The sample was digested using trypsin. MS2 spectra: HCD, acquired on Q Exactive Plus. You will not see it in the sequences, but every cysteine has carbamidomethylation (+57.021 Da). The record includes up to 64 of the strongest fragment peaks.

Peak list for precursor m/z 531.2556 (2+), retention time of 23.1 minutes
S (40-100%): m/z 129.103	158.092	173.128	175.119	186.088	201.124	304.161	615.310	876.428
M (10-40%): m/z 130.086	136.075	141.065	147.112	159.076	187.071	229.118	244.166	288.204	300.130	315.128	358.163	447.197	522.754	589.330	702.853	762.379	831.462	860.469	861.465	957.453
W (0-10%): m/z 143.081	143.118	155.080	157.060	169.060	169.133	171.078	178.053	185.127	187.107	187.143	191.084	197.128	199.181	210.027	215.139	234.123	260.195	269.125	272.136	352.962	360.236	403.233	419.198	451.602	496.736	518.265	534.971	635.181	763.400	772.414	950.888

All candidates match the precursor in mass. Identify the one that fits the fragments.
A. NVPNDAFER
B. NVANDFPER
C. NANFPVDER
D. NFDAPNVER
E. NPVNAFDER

Candidate C.

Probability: 0.99
Matched peaks: 158.09 (a2) | 169.06 (b2-NH3) | 175.12 (y1) | 186.09 (b2) | 272.14 (a3) | 300.13 (b3) | 304.16 (y2) | 447.20 (b4) | 615.31 (y5) | 762.38 (y6) | 876.43 (y7)